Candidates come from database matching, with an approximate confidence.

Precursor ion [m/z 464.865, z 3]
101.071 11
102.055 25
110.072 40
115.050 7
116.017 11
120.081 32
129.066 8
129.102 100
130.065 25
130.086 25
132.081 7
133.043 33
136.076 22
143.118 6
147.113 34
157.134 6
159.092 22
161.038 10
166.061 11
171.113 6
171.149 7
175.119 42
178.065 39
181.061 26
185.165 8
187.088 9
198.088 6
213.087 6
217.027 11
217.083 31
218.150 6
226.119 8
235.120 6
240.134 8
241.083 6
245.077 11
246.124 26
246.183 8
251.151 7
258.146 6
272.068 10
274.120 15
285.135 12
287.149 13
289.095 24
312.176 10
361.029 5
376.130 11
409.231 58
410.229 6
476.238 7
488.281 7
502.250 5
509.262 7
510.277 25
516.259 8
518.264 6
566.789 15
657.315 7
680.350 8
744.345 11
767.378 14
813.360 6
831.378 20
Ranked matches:
- C(cam)QSWSSM(ox)TPHR (confident)
Molecular formula: C56H85N19O19S2; Observed mass: 1391.573 Da; Order not fixed by the main ion series: C1-Q2
Peak labels: y1 = 175.119, y2 = 312.176, y3 = 409.231, y4 = 510.277, y5 = 657.315, y6 = 744.345, y7 = 831.378, b2 = 289.095, b3 = 376.130, y6-CH4SO = 680.350, y7-CH4SO = 767.378, y7-H2O = 813.360, b2-NH3 = 272.068, a1 = 133.043, imm(Q) = 101.071, imm(H) = 110.072, imm(W) = 159.092

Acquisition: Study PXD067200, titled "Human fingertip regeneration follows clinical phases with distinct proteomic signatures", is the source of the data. Source species: Homo sapiens. Recorded for this sample: material: wound fluid; clinical group: fingertip amputation wound; treatment: silicone finger cap. Enzyme used for proteolysis: trypsin. MS/MS acquired on Q Exactive HF.